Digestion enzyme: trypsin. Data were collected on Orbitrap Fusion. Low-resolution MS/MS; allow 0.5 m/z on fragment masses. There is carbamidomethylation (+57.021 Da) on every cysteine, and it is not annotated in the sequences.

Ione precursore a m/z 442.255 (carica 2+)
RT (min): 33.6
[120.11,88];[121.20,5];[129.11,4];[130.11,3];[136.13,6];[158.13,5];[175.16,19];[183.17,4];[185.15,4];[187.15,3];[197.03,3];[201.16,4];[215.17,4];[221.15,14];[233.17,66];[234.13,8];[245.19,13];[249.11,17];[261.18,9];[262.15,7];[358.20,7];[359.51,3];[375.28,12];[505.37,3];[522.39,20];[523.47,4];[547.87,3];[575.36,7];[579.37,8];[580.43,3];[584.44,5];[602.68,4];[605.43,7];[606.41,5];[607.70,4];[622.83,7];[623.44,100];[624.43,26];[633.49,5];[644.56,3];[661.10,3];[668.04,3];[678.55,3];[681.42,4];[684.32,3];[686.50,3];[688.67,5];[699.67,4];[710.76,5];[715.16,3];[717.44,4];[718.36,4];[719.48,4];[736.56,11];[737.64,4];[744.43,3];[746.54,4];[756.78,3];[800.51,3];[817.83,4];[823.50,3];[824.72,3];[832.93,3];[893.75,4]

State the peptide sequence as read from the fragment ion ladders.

Neutral precursor mass: 882.495 Da, from m/z 442.255 at charge 2+.

y ions: C-terminus first, starting mass water plus a proton (19.018):
y1 175.16: +156.14 = R
y3 375.28: +200.12 = a gap, perhaps A + E, or L/I + S, or T + V
y4 522.39: +147.11 = F
y5 623.44: +101.05 = T
y6 736.56: +113.12 = L/I
From the last y ion to the whole peptide (MH+): 146.94 = F

These steps get as far as FLTF{200.12}R, leaving the gaps open. Any L could be I.

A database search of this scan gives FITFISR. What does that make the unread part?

200.12 Da is IS, whose residues add up to 200.116.
Peptide mass: 882.496 Da (calculated).

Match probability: 99%
Annotation: 175.16 is y1, 375.28 is y3, 522.39 is y4, 623.44 is y5, 736.56 is y6, 261.18 is b2, 158.13 is y1-NH3, 245.19 is y2-NH3, 505.37 is y4-NH3, 719.48 is y6-NH3, 233.17 is a2, 681.42 is a6, 523.47 is y4 isotope, 624.43 is y5 isotope, 737.64 is y6 isotope